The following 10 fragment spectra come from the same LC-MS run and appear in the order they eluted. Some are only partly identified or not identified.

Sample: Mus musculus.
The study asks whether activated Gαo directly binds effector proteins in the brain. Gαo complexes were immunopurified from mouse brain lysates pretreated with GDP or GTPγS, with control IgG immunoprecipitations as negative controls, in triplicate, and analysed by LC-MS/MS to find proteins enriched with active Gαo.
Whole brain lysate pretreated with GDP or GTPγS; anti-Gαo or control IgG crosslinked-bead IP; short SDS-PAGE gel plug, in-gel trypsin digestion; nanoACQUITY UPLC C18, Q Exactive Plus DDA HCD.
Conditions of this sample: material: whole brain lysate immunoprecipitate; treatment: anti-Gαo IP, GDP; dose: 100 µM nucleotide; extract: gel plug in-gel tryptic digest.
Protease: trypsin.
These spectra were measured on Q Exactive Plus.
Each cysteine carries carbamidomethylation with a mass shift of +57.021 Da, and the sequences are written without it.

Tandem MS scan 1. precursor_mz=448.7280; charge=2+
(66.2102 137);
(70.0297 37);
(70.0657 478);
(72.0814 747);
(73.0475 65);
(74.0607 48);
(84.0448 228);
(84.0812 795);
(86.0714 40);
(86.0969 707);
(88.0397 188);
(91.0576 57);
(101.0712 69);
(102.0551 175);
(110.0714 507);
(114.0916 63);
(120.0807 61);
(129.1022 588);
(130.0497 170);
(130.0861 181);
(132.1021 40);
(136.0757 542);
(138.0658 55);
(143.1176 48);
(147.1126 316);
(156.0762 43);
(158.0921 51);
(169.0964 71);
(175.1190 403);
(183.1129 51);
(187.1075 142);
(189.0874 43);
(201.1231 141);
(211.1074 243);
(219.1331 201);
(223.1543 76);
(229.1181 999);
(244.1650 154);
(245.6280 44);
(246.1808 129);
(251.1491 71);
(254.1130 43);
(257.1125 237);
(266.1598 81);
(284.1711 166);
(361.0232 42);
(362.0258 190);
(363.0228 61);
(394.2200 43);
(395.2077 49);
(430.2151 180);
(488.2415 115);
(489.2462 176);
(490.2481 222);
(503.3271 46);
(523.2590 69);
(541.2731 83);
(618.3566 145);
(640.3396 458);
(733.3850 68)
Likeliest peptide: no peptide assigned

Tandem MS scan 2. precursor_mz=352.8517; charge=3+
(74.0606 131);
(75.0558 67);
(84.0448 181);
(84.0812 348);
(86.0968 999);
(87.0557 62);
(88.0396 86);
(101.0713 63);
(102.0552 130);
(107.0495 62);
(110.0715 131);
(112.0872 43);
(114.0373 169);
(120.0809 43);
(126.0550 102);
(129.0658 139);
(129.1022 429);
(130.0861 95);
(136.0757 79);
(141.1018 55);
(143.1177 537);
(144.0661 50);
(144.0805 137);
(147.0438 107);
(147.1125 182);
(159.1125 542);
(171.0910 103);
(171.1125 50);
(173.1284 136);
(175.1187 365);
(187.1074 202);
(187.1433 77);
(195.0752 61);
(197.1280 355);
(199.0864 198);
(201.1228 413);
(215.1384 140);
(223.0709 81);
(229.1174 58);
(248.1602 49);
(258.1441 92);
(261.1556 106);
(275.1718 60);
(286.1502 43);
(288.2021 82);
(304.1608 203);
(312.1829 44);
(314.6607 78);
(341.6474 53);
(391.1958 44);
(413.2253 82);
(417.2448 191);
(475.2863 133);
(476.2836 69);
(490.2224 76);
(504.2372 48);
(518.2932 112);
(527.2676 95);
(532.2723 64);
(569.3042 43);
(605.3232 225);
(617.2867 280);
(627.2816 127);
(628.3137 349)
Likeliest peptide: no reliable match

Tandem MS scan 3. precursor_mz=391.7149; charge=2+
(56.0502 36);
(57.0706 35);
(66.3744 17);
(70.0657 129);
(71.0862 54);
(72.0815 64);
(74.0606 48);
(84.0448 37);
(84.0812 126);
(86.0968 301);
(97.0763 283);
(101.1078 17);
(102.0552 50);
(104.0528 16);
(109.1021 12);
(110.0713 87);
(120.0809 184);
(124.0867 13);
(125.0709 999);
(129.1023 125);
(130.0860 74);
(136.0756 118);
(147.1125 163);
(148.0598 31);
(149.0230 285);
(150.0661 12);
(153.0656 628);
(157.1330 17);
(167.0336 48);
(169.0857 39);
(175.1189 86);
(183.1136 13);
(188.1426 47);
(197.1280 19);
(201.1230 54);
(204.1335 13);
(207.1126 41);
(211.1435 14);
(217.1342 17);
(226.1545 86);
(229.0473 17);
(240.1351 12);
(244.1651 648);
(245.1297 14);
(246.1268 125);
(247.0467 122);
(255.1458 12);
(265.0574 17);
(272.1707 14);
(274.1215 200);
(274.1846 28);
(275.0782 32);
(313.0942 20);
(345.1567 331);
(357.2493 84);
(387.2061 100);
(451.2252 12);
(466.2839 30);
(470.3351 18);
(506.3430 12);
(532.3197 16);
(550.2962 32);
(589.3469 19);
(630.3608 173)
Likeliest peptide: unknown

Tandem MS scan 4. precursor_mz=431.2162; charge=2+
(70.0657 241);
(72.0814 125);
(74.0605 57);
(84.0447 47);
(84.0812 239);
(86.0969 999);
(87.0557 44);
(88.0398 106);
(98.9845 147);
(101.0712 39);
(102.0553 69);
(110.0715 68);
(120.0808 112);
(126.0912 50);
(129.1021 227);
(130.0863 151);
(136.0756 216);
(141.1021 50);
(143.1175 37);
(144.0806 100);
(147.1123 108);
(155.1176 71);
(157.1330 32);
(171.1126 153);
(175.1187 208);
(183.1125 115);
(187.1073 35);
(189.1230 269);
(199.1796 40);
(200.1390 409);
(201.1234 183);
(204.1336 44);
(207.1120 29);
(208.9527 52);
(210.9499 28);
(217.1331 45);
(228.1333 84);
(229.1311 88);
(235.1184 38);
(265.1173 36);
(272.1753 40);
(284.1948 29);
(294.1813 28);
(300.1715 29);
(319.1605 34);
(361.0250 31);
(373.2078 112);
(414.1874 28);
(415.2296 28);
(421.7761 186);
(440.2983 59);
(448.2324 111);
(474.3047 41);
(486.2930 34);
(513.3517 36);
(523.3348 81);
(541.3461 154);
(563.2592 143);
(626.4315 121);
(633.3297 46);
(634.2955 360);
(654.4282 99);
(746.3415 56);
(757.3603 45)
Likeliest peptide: NLADCLR [45%]; alternatively another sequence or form [55%]
Peak assignments:
m/z 86.0969: immonium L/I
m/z 200.1390: a2
m/z 634.2955: y5
m/z 175.1187: y1
m/z 563.2592: y4
m/z 448.2324: y3
m/z 88.0398: immonium D
m/z 228.1333: b2
m/z 87.0557: a1

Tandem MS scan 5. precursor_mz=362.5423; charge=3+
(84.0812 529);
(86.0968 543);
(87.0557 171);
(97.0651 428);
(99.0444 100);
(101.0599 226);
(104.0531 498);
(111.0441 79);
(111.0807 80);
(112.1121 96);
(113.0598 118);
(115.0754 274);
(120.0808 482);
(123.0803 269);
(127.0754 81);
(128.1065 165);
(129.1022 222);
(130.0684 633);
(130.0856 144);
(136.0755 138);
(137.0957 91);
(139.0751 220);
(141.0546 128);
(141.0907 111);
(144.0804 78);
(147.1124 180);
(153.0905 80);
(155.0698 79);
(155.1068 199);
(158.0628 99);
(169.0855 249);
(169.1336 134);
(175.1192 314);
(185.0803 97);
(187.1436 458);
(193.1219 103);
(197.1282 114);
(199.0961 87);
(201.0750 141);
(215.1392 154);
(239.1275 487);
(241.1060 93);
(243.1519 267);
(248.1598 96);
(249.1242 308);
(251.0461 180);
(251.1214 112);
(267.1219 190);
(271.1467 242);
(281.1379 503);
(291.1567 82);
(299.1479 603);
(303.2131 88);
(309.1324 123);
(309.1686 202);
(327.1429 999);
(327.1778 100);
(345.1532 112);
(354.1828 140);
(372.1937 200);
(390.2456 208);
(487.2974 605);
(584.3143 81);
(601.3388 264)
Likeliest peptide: none found

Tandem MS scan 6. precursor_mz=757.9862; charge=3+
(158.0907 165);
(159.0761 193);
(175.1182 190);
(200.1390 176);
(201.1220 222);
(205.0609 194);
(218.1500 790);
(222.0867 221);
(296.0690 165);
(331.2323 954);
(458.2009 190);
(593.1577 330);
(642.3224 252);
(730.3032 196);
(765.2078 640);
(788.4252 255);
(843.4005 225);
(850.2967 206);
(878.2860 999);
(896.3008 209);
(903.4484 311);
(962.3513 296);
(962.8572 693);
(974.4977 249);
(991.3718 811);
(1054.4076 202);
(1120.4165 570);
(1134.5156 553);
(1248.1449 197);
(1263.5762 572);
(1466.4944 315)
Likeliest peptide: none found

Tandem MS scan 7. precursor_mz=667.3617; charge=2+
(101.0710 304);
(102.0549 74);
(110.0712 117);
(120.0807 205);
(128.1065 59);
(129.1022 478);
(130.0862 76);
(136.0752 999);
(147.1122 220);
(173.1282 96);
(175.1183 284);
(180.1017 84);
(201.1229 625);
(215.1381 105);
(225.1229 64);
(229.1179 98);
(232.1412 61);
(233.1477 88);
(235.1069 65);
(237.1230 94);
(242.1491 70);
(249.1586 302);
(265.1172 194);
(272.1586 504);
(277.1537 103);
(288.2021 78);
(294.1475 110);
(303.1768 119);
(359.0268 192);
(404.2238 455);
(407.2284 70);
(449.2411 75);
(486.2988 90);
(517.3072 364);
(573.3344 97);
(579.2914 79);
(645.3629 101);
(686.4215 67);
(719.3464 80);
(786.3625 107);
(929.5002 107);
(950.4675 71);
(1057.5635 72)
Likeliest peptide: YLQDQLSPLTR [80%]; alternatively another sequence or form [20%]
Peak assignments:
m/z 136.0752: immonium Y
m/z 101.0710: immonium Q
m/z 249.1586: a2
m/z 175.1183: y1
m/z 929.5002: y8
m/z 277.1537: b2
m/z 573.3344: y5
m/z 486.2988: y4
m/z 1057.5635: y9
m/z 686.4215: y6

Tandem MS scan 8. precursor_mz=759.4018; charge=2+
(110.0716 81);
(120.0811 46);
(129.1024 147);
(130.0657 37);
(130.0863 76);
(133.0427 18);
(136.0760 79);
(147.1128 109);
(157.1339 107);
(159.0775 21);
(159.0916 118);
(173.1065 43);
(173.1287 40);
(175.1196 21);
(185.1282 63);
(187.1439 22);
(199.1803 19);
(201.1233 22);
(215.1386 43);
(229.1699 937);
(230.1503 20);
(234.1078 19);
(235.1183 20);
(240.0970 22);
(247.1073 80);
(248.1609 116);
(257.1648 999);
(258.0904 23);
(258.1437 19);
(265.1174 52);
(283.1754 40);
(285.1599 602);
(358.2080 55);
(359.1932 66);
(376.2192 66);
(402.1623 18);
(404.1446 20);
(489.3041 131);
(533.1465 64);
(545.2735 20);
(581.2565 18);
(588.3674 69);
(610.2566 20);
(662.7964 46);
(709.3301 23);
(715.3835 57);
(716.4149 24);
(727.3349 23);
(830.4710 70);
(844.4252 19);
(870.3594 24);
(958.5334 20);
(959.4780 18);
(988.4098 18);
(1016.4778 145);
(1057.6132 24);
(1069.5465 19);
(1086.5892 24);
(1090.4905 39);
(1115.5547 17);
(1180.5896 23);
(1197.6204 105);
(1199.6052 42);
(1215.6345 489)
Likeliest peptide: no reliable match

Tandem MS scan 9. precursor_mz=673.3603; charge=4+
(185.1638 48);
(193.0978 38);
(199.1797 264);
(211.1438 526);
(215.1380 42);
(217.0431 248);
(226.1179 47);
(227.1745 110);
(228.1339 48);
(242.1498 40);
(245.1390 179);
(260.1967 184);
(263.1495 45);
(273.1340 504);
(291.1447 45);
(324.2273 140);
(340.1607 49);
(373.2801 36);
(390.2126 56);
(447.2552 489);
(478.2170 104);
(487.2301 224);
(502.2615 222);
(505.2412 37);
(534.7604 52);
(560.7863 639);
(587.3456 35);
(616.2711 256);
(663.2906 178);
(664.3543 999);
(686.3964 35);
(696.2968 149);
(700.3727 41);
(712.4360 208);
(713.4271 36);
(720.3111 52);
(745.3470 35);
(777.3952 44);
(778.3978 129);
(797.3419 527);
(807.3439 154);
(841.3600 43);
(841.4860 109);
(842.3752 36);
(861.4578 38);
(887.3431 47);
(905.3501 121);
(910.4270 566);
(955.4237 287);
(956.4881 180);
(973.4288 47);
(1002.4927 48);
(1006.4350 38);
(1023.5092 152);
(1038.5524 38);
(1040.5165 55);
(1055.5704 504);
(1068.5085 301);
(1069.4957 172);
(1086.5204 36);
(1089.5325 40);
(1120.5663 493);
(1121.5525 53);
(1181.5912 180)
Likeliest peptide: unassigned

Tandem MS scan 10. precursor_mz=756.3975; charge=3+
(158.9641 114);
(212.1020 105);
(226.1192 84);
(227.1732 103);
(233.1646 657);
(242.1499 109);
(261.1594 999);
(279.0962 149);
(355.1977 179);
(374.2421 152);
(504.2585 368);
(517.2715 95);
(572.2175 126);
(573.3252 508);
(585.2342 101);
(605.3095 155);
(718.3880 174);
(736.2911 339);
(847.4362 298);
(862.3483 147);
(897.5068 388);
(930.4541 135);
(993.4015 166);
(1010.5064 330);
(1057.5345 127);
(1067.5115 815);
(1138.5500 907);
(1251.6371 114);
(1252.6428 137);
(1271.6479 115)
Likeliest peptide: no peptide assigned